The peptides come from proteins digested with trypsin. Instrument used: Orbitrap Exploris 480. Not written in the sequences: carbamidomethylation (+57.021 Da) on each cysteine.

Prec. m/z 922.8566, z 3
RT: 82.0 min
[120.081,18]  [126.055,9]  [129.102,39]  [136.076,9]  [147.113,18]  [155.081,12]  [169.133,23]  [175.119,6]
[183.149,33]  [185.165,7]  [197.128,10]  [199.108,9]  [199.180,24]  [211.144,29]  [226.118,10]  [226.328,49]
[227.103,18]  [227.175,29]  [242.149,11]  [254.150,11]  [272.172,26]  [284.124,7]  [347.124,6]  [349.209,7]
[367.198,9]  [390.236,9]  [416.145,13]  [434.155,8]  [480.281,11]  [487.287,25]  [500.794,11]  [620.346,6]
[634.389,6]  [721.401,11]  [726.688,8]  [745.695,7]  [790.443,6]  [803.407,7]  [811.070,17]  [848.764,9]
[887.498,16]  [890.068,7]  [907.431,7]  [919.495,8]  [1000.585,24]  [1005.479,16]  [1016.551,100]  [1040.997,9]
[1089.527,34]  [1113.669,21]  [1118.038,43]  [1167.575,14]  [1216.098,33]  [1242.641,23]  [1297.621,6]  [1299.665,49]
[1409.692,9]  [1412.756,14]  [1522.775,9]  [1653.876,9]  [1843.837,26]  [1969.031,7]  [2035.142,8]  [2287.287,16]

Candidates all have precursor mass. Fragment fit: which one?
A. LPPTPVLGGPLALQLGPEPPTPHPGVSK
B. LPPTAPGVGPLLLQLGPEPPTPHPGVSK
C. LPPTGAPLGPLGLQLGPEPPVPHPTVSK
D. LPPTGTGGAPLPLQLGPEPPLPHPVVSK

The answer is B. Looking at matched b and y ions, we get 12 for A, 17 for B, 2 for C and 3 for D.

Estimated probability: 99%
Fragment ions: 147.113 -> y1 +K, 390.236 -> y4 +GVS, 487.287 -> y5 +P, 721.401 -> y7 +PH, 919.495 -> y9 +PT, 1016.551 -> y10 +P, 1242.641 -> y12 +PE, 1299.665 -> y13 +G, 1412.756 -> y14 +L, 1653.876 -> y16 +LQ, 2287.287 -> y23, 211.144 -> b2 +LP, 480.281 -> b5 +PTA, 790.443 -> b9, 887.498 -> b10 +P, 1000.585 -> b11 +L, 1113.669 -> b12 +L, 129.102 -> y1-H2O, 183.149 -> a2, 226.118 -> APG internal, 254.150 -> PGV internal, 284.124 -> GPE internal, 367.198 -> PPTA internal